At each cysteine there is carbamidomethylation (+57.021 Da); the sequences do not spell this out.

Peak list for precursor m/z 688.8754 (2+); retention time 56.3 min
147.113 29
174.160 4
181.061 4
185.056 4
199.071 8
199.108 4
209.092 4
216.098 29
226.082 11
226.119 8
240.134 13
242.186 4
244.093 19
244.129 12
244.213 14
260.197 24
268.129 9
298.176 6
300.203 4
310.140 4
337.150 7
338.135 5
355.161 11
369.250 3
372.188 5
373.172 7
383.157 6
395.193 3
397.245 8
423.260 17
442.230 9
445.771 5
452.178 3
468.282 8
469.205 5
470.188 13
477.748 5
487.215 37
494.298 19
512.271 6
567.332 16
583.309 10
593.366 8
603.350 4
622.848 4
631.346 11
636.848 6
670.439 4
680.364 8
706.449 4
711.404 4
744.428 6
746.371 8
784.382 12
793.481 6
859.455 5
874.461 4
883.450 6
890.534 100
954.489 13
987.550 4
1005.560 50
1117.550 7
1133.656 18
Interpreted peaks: y(1) (147.113) | a(2) (216.098) | b(2)-H2O (226.082) | y(2)-H2O (242.186) | b(2) (244.093) | internal KD (244.129) | y(2) (260.197) | internal PSL (298.176) | b(3)-NH3 (355.161) | b(3) (372.188) | internal EKD (373.172) | y(7)++ (397.245) | y(3) (423.260) | b(8)++ (442.230) | y(8)++ (445.771) | internal PSLVA (468.282) | b(4)-H2O (469.205) | b(4)-NH3 (470.188) | b(9)++ (477.748) | b(4) (487.215) | y(4) (494.298) | y(10)++ (567.332) | y(5) (593.366) | y(11)-H2O++ (622.848) | internal PSLVAY (631.346) | p-NH3++ (680.364) | y(6) (706.449) | b(7) (784.382) | y(7) (793.481) | b(8) (883.450) | y(8) (890.534) | b(9) (954.489) | y(9)-H2O (987.550) | y(9) (1005.560) | b(10) (1117.550) | y(10) (1133.656)
Proposed peptide: NEKDPSLVAYLK, probability 0.99
Modified residues: none | Elemental formula: C62H101N15O20 | Matched intensity: 77% | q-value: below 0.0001 | From protein: Rho GDP exchange inhibitor, putative (EHI_147570, C4M6L6) | Residues: 9-20 | Species: Entamoeba histolytica | Observed mass: 1375.736 Da

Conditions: Source organism: Entamoeba histolytica HM-1:IMSS. Sample conditions: strain: HM-1:IMSS; material: trophozoites; genotype: HA-EhRacM overexpression; treatment: DSP crosslinking; medium: BIS medium; extract: anti-HA co-immunoprecipitation eluate. The proteins had been digested by trypsin. Measurements were performed with Orbitrap Fusion Lumos as the instrument.